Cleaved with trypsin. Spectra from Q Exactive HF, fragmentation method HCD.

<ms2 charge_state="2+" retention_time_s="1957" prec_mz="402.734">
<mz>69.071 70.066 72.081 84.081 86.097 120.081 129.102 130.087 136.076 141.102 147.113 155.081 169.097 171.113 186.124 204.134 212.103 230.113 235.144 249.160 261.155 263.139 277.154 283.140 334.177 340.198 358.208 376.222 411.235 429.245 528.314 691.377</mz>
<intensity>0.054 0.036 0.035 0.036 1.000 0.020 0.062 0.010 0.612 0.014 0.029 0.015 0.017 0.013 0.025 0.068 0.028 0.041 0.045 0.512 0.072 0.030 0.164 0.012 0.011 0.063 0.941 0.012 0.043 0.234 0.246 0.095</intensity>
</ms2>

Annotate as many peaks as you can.
  147.113 y1 +K
  204.134 y2 +G
  261.155 y3 +G
  358.208 y4 +P
  429.245 y5 +A
  528.314 y6 +V
  691.377 y7 +Y
  277.154 b2 +IY
  376.222 b3 +V
  129.102 y1-H2O
  130.087 y1-NH3
  186.124 y2-H2O
  340.198 y4-H2O
  249.160 a2
  141.102 int AP-CO
  155.081 int PG
  169.097 int AP
  171.113 int VA
  212.103 int PGG
  235.144 int YV-CO
  263.139 int YV
  283.140 int APGG
  334.177 int YVA
  70.066 imm(P)
  72.081 imm(V)
  84.081 imm(K-NH3)
  86.097 imm(L/I)
  136.076 imm(Y)

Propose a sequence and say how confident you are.
1) IYVAPGGK 0.99